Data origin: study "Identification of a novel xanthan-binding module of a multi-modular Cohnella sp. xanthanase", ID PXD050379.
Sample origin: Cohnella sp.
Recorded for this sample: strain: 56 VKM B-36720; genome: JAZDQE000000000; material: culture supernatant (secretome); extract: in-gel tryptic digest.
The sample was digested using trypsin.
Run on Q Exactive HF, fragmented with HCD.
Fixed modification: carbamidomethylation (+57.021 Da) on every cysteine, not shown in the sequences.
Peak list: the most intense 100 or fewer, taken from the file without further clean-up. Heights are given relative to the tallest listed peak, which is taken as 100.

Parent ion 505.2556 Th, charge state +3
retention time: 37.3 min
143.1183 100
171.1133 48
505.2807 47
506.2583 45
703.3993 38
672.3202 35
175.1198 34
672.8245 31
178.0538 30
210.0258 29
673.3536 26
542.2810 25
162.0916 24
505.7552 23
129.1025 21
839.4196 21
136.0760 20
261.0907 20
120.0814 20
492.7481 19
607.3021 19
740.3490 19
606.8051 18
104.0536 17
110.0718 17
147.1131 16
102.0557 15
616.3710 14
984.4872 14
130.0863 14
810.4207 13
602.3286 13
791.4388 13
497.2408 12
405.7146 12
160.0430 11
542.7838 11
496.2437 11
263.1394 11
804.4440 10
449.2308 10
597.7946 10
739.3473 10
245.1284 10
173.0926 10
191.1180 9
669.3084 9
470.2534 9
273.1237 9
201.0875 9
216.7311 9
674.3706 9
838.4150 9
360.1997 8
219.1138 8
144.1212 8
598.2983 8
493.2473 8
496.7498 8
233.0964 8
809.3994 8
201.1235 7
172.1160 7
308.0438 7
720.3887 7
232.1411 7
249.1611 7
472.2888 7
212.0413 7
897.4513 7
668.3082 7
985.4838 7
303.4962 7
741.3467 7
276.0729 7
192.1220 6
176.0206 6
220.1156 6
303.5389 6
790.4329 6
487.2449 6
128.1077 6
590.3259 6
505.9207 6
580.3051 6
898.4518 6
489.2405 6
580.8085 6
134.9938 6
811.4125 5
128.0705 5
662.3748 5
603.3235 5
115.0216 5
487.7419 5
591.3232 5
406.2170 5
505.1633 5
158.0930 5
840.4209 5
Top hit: AVMEVSSHALEQGR 0.99
Mods: none; Formula: C62H104N20O22S; Precursor error: +6.3 ppm; Backbone bonds with an ion: 12 of 13; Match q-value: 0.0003; Protein match: UDP-N-acetylmuramoyl-L-alanyl-D-glutamate--2,6-diaminopimelate ligase (murE, A0ABT6TI97); Measured neutral mass: 1512.745 Da
Peak identities: 175.1198 [y1 +R], 232.1411 [y2 +G], 360.1997 [y3 +Q], 489.2405 [y4 +E], 245.1284 [y4 2+], 602.3286 [y5 +L], 673.3536 [y6 +A], 810.4207 [y7 +H], 405.7146 [y7 2+], 897.4513 [y8 +S], 449.2308 [y8 2+], 984.4872 [y9 +S], 492.7481 [y9 2+], 542.2810 [y10 2+ +V], 606.8051 [y11 2+ +E], 672.3202 [y12 2+ +M], 171.1133 [b2 +AV], 158.0930 [y1-NH3], 597.7946 [y11-H2O 2+], 143.1183 [a2], 102.0557 [Imm-E], 104.0536 [Imm-M], 110.0718 [Imm-H], 144.1212 [a2 iso1], 172.1160 [b2 iso1], 406.2170 [y7 2+ iso1], 493.2473 [y9 2+ iso1], 542.7838 [y10 2+ iso1], 598.2983 [y11-H2O 2+ iso1], 607.3021 [y11 2+ iso1], 672.8245 [y12 2+ iso1], 898.4518 [y8 iso1], 985.4838 [y9 iso1]